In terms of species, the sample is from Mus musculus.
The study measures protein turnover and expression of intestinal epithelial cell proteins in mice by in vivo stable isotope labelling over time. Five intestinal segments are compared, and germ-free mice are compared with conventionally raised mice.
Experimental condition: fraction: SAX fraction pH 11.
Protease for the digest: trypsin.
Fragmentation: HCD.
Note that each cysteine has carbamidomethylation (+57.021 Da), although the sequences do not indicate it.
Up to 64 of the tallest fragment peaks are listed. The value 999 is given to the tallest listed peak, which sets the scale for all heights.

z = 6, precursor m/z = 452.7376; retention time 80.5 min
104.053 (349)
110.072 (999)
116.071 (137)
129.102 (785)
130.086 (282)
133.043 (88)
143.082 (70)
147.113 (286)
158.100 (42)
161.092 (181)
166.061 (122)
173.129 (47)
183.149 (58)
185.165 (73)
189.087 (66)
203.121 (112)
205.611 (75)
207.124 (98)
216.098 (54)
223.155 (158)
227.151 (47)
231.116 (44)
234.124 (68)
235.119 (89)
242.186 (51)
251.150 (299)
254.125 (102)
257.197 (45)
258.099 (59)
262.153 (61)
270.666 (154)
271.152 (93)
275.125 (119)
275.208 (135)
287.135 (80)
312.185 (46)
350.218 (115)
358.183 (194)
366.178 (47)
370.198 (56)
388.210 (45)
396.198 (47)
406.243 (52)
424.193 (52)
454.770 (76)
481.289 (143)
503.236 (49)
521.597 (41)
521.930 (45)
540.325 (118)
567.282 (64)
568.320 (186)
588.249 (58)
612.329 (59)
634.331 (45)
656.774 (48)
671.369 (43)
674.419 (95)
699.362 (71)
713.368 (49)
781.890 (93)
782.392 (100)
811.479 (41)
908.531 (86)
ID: TSNRPLMVIHHLDECPHSQALKK
Reliability: 90%
Lower-ranked matches: none
Calculated monoisotopic mass: 2710.3796 Da
Precursor error: +0.9 ppm
Taxon: Mus musculus
Observed mass: 2710.382 Da
Stretches of unproven order: T1-S2, N3-I9, L12-C15, S18-L21
Fragment matches: 147.11 y1 | 275.21 y2 | 674.42 y6 | 811.48 y7 | 406.24 y7²⁺ | 908.53 y8 | 454.77 y8²⁺ | 713.37 y12²⁺ | 781.89 y13²⁺ | 521.60 y13³⁺ | 567.28 y14³⁺ | 189.09 b2 | 129.10 y1-H2O | 130.09 y1-NH3 | 257.20 y2-H2O | 782.39 b7-H2O | 161.09 a2 | 287.14 internal SQA | 350.22 internal VIH | 358.18 internal SNR | 366.18 internal HLD | 388.21 internal IHH | 424.19 internal HSQA | 481.29 internal NRPL | 503.24 internal HHLD | 634.33 internal PHSQAL | 104.05 imm. M | 110.07 imm. H | 133.04 imm. C(cam) | 521.93 y13³⁺+i